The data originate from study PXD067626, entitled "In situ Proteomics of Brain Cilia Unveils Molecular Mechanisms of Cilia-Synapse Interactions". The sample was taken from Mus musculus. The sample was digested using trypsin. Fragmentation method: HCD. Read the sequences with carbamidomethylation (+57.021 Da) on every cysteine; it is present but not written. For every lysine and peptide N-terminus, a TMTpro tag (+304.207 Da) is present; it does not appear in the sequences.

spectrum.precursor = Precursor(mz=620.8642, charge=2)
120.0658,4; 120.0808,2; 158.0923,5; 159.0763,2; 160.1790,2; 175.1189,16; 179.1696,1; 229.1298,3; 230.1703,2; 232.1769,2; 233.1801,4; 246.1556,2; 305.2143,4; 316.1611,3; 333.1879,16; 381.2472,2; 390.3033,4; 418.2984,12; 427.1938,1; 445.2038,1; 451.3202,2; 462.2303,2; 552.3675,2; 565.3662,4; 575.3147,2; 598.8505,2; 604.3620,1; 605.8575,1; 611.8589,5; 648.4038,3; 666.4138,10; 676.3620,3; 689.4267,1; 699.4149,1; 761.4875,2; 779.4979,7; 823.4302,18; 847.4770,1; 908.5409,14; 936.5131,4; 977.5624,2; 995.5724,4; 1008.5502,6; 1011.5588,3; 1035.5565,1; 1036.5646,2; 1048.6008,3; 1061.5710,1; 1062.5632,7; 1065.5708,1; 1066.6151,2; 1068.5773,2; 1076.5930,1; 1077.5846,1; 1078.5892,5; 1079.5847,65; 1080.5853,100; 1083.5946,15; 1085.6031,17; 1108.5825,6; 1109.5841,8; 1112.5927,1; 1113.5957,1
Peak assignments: 175.1189 [y1] | 246.1556 [y2] | 333.1879 [y3] | 462.2303 [y4] | 575.3147 [y5] | 676.3620 [y6] | 823.4302 [y7] | 418.2984 [b1] | 565.3662 [b2] | 666.4138 [b3] | 779.4979 [b4] | 908.5409 [b5] | 995.5724 [b6] | 1066.6151 [b7] | 158.0923 [y1-NH3] | 229.1298 [y2-NH3] | 316.1611 [y3-NH3] | 445.2038 [y4-NH3] | 648.4038 [b3-H2O] | 761.4875 [b4-H2O] | 977.5624 [b6-H2O] | 1048.6008 [b7-H2O] | 390.3033 [a1] | 611.8589 [precursor-H2O++] | 120.0808 [Imm-F] | 305.2143 [whole tag]
Proposed peptide: IFTIESAR (99%)
Mods: only the fixed ones
Chemical formula: C50[13C]7H94N12[15N]2O16
Monoisotopic mass: 1239.7148 Da
Mass error: -0.7 ppm
Matched intensity: 35%
Cleavages seen: 7 of 7
Protein: Cytoplasmic dynein 1 heavy chain 1 (Dync1h1, Q9JHU4)
Position in protein: 715-722
Neutral mass: 1239.714 Da
Residues whose order the peaks leave open: none